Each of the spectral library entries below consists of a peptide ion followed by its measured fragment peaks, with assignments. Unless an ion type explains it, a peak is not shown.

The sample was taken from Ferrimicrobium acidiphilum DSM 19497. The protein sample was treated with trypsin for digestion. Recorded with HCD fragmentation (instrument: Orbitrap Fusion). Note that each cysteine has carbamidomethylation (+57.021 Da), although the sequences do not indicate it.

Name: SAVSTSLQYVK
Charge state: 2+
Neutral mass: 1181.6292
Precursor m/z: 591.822
|mz|Abund|annotation|
|---:|---:|---:|
|129.102|1|y1-H2O|
|130.087|1|y1-NH3|
|131.082|13|a2|
|143.118|2|int AV-CO|
|147.113|5|y1|
|159.077|24|b2|
|159.114|2|int VS-CO|
|171.114|1|int AV|
|187.108|6|int VS|
|240.135|1|b3-H2O|
|246.182|3|y2|
|258.146|14|b3|
|327.167|2|b4-H2O|
|345.177|4|b4|
|409.247|6|y3|
|410.733|7|y7-H2O++|
|428.212|1|b5-H2O|
|463.254|1|y8++|
|492.245|2|int SLQY|
|503.782|3|y9-H2O++|
|512.788|3|y9++|
|520.284|2|y4-NH3|
|537.306|6|y4|
|582.816|2|prec-H2O++|
|650.390|8|y5|
|737.419|19|y6|
|820.449|1|y7-H2O|
|838.468|32|y7|
|907.494|4|y8-H2O|
|925.499|100|y8|
|1024.566|25|y9|
$$$$
Certainty: firm, 99%

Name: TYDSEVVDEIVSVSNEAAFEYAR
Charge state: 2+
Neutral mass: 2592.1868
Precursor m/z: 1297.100
|mz|Abund|annotation|
|---:|---:|---:|
|380.145|5|b3|
|538.263|11|y4|
|578.214|10|b5-H2O|
|596.227|13|b5|
|677.281|12|b6-H2O|
|685.331|14|y5|
|695.292|22|b6|
|756.371|21|y6|
|776.348|13|b7-H2O|
|794.363|11|b7|
|827.405|10|y7|
|909.395|8|b8|
|1020.425|8|b9-H2O|
|1038.431|27|b9|
|1070.484|17|y9|
|1133.504|14|b10-H2O|
|1151.511|21|b10|
|1157.524|100|y10|
|1250.594|7|b11|
|1256.595|29|y11|
|1319.597|7|b12-H2O|
|1343.625|97|y12|
|1442.693|72|y13|
|1555.769|27|y14|
|1684.822|16|y15|
|1799.848|30|y16|
|1898.916|24|y17|
$$$$
Certainty: firm, 99%

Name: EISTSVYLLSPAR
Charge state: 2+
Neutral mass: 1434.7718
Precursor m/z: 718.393
|mz|Abund|annotation|
|---:|---:|---:|
|136.075|2|Y immonium|
|171.076|4|int ST-H2O|
|175.118|3|y1|
|189.087|3|int ST|
|201.124|3|int IS|
|215.138|51|a2|
|225.123|5|b2-H2O|
|243.133|15|b2|
|312.155|11|b3-H2O|
|326.183|4|y3-NH3|
|330.165|5|b3|
|343.208|20|y3|
|413.204|8|b4-H2O|
|430.240|62|y4|
|500.235|9|b5-H2O|
|543.325|33|y5|
|599.303|7|b6-H2O|
|656.409|36|y6|
|762.364|7|b7-H2O|
|819.472|100|y7|
|875.443|4|b8-H2O|
|893.454|3|b8|
|918.538|31|y8|
|1005.572|35|y9|
|1106.618|17|y10|
|1107.619|18|y10 isotope|
|1193.650|66|y11|
|1194.652|68|y11 isotope|
$$$$
Certainty: firm, 99%